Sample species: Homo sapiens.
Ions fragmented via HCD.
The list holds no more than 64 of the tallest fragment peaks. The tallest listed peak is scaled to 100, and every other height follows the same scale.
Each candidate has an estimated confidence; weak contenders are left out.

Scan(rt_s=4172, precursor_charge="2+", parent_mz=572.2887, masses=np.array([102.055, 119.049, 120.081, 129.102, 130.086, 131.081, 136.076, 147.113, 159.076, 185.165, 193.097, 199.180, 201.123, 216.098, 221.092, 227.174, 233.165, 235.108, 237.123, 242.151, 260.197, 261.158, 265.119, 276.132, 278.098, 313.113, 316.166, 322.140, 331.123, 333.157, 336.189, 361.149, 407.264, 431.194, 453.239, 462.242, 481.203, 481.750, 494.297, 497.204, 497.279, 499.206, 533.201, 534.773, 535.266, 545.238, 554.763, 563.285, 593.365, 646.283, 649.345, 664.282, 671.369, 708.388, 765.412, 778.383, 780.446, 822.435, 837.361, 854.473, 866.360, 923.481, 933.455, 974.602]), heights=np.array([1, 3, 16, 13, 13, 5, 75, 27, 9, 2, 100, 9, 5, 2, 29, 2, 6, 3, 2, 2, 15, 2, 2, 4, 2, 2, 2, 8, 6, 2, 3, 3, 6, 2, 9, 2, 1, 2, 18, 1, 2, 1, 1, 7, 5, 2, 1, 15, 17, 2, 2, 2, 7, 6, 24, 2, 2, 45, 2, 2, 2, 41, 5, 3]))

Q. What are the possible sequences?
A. GYTGGDVSFIK
Chance of being right: 0.99
Runners-up: nothing close

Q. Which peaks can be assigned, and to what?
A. 193.097 a2; 136.076 Imm-Y; 822.435 y8; 923.481 y9; 221.092 b2; 147.113 y1; 765.412 y7; 494.297 y4; 593.365 y5; 120.081 Imm-F; 563.285 prec-H2O^2+; 260.197 y2; 130.086 y1-NH3; 129.102 y1-H2O; 453.239 y9-H2O^2+; 159.076 internal-TG; 322.140 b3; 534.773 y10-H2O^2+; 233.165 internal-FI-CO; 331.123 internal-TGGD; 407.264 y3; 708.388 y6; 535.266 y10-NH3^2+; 131.081 internal-TG-CO; 235.108 internal-SF; 361.149 b4-H2O; 866.360 b9-H2O; 462.242 y9^2+; 216.098 internal-TGG; 237.123 internal-YT-CO; 261.158 internal-FI; 265.119 internal-YT; 533.201 b6-H2O

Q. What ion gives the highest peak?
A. m/z 193.097 represents a2, namely the first 2 residues (GY), charge 1+, minus CO.

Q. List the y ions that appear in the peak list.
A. y1, y2, y3, y4, y5, y6, y7, y8 and y9.

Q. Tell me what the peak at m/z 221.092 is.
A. It is b2 at m/z 221.092: the first 2 residues (GY), charge 1+.

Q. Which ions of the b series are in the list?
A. b2 and b3.